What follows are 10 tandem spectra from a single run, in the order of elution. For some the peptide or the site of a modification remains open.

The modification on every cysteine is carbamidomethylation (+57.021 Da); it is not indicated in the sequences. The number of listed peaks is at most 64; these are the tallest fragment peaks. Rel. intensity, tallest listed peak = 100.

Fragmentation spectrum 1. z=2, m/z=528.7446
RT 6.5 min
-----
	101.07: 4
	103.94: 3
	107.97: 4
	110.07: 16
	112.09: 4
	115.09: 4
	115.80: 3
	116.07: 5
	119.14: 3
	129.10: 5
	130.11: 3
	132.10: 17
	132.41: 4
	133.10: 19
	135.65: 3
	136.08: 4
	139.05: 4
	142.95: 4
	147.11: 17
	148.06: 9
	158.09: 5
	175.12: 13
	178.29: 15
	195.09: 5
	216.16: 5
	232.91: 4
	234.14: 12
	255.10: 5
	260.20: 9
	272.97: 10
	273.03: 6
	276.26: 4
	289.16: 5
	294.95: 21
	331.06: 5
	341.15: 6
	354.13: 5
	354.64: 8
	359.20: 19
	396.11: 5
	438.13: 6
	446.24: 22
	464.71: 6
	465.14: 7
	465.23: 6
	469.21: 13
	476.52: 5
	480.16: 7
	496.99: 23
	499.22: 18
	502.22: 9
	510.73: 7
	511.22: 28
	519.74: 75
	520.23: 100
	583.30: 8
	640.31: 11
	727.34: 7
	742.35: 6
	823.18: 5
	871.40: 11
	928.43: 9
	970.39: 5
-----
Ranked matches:
1) QGSGSGHSPSR: 0.99
Fragment matches: 520.23 is precursor-NH3++, 519.74 is precursor-H2O++, 446.24 is y4, 359.20 is y3, 110.07 is imm H, 175.12 is y1, 871.40 is y9, 640.31 is y6, 928.43 is y10, 583.30 is y5, 727.34 is y7, 464.71 is y10++, 158.09 is a2, 195.09 is int GH, 101.07 is a1, 112.09 is imm R-NH3

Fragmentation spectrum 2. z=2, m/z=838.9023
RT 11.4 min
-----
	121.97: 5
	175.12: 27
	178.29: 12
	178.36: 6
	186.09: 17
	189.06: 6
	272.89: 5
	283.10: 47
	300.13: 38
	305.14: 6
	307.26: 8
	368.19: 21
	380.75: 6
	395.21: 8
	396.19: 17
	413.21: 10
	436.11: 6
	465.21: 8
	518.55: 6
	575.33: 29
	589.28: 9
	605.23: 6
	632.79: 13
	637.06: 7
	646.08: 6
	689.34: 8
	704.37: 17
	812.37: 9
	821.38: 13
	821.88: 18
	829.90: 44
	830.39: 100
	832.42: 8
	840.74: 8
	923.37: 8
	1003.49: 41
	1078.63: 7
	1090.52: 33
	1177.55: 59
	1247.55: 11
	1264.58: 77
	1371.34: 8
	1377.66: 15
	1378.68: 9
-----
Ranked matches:
1) QGNLSSSGNQEGSQKR: 0.99
Fragment matches: 830.39 is precursor-NH3++, 1264.58 is y12, 1177.55 is y11, 283.10 is b3-NH3, 829.90 is precursor-H2O++, 1003.49 is y9, 300.13 is b3, 1090.52 is y10, 575.33 is y5, 175.12 is y1, 704.37 is y6, 186.09 is b2, 396.19 is b4-NH3, 1377.66 is y13, 632.79 is y12++, 1247.55 is y12-NH3, 413.21 is b4, 589.28 is y11++, 395.21 is b4-H2O, 832.42 is y7, 689.34 is y13++

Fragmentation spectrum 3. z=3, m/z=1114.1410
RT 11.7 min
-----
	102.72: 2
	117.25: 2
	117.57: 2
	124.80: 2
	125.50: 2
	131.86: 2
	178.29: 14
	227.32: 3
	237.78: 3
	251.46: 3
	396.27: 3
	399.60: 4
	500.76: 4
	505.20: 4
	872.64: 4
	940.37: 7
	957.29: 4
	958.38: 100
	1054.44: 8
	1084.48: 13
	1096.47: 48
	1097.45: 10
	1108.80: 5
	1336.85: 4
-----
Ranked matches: unassigned

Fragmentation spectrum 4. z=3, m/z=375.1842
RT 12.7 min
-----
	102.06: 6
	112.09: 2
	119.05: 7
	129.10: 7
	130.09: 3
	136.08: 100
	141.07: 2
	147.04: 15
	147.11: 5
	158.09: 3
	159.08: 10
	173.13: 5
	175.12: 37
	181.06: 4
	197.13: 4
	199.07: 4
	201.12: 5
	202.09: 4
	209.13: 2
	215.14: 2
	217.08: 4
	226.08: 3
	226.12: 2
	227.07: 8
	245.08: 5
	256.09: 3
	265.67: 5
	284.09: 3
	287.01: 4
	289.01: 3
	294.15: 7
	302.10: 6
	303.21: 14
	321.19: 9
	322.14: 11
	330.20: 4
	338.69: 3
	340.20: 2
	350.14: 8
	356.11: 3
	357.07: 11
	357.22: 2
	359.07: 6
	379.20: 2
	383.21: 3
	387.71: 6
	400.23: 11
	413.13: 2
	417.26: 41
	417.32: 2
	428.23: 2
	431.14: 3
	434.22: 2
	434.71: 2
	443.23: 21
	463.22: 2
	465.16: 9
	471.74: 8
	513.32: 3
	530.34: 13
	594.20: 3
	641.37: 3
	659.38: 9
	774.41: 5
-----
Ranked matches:
1) YEGDRQLDK: 0.85
Fragment matches: 136.08 is imm Y, 322.14 is a3, 321.19 is y5-H2O++, 659.38 is y5, 465.16 is b4, 350.14 is b3, 471.74 is y8-H2O++, 129.10 is y1-H2O, 102.06 is imm E, 302.10 is int EGD, 387.71 is y6++, 774.41 is y6, 147.11 is y1, 330.20 is y5++, 284.09 is int EGD-H2O, 130.09 is y1-NH3, 641.37 is y5-H2O, 357.22 is y3-H2O, 112.09 is imm R-NH3, 379.20 is y6-NH3++

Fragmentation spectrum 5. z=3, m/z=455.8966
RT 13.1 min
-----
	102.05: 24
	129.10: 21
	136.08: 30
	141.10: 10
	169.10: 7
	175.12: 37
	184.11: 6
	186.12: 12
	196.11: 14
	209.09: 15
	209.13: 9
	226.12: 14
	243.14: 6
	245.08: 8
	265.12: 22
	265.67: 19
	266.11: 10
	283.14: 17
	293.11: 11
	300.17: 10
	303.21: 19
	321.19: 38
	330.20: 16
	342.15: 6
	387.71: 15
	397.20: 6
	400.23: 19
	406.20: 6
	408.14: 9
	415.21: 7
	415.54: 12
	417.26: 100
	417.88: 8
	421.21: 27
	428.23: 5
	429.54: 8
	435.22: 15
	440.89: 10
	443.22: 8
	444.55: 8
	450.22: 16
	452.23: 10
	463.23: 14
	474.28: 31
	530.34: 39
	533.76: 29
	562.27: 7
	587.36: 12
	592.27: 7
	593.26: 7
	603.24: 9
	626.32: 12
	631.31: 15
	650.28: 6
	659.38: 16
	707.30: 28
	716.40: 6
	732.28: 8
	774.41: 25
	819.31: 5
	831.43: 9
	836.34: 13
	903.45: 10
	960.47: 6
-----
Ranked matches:
1) SGEAYAQELNRK: 0.90
Fragment matches: 417.26 is y3, 530.34 is y4, 321.19 is y5-H2O++, 136.08 is imm Y, 707.30 is b7, 102.05 is imm E, 129.10 is y1-H2O, 265.67 is y4++, 400.23 is y3-NH3, 303.21 is y2, 659.38 is y5, 450.22 is precursor-NH3+++, 330.20 is y5++, 631.31 is y11-NH3++, 836.34 is b8, 209.13 is y3++, 819.31 is b8-NH3

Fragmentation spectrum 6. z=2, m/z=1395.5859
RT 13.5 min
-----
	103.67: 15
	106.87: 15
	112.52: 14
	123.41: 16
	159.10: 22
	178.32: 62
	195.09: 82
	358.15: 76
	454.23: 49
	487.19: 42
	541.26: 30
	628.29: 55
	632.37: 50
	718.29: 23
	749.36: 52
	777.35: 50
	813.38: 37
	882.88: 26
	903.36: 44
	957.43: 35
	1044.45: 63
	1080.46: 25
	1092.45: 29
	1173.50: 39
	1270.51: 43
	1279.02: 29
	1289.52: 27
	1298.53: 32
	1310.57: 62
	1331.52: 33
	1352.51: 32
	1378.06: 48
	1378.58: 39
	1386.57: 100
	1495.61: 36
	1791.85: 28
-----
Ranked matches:
1) GHYESGSGQTSGFGQHESGSGQSSGYSK: 0.99
Fragment matches: 1386.57 is precursor-H2O++, 195.09 is b2, 358.15 is b3, 1044.45 is y11, 1310.57 is y13, 628.29 is y6, 454.23 is y4, 903.36 is b9, 1270.51 is b26-NH3++, 487.19 is b4, 1173.50 is y12, 813.38 is y8, 1495.61 is y15, 957.43 is y10, 1298.53 is y26++, 541.26 is y5, 1279.02 is b26++, 1289.52 is y26-H2O++, 1080.46 is y22++, 718.29 is b7

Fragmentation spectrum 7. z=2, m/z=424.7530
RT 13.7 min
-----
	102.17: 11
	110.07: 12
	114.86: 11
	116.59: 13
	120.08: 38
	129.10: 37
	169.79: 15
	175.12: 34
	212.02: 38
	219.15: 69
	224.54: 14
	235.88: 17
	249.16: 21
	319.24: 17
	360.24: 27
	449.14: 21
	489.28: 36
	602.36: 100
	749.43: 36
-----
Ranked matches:
1) VFLEGKR: 0.99
Fragment matches: 602.36 is y5, 219.15 is a2, 120.08 is imm F, 749.43 is y6, 489.28 is b4, 175.12 is y1

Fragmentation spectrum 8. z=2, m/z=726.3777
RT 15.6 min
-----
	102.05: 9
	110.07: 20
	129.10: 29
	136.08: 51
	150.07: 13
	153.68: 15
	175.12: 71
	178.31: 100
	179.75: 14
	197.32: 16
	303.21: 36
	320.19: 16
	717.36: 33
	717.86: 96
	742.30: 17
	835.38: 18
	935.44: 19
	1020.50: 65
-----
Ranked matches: unknown

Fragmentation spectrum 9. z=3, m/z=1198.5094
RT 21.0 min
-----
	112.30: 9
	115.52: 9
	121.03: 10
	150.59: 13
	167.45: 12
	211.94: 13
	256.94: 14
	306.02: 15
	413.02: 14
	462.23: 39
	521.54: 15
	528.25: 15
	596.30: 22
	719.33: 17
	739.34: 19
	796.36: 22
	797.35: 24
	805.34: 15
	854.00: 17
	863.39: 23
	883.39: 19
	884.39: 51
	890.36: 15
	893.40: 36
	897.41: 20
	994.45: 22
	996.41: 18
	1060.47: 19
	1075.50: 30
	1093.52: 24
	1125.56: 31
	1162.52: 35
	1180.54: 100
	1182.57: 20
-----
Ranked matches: no reliable match

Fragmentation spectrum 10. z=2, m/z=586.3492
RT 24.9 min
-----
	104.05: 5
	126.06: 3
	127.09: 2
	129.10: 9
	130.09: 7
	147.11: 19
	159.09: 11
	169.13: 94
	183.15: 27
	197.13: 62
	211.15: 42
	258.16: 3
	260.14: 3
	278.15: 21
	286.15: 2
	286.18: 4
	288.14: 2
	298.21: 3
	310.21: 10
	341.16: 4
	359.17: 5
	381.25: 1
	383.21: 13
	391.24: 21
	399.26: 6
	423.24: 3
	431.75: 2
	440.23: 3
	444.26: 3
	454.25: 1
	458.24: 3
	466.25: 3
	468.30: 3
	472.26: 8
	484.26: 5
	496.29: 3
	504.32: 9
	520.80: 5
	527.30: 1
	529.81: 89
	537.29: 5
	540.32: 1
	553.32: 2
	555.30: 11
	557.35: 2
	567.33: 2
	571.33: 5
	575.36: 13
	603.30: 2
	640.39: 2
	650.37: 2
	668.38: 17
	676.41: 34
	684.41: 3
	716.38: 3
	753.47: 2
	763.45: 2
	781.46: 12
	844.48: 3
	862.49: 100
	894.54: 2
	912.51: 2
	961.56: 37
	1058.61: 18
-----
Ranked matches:
1) IPVWTAILMK: 0.99
Fragment matches: 862.49 is y7, 169.13 is int PV-CO, 529.81 is y9++, 197.13 is int PV, 211.15 is b2, 961.56 is y8, 676.41 is y6, 183.15 is a2, 391.24 is y3, 278.15 is y2, 147.11 is y1, 1058.61 is y9, 668.38 is b6, 575.36 is y5, 383.21 is int PVW, 781.46 is b7, 159.09 is imm W, 555.30 is int PVWTA, 310.21 is b3, 129.10 is y1-H2O, 504.32 is y4, 472.26 is int WTAI, 130.09 is y1-NH3, 399.26 is int TAIL, 520.80 is y9-H2O++, 484.26 is int PVWT, 104.05 is imm M, 359.17 is int WTA, 286.18 is int TAI, 341.16 is int WTA-H2O, 844.48 is y7-H2O, 468.30 is a4, 458.24 is int VWTA, 260.14 is y2-H2O, 496.29 is b4, 423.24 is y7-NH3++, 298.21 is int AIL, 640.39 is a6, 763.45 is b7-H2O, 650.37 is b6-H2O, 288.14 is int WT, 753.47 is a7, 894.54 is b8, 431.75 is y7++

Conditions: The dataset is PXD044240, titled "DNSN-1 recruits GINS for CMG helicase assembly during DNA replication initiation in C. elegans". The sample material stems from Caenorhabditis elegans. Recorded for this sample: material: embryo extract; extract: immunoprecipitation of GFP- or TAP-tagged protein. Enzymatic digestion was performed using trypsin. What were the spectra measured on? Q Exactive.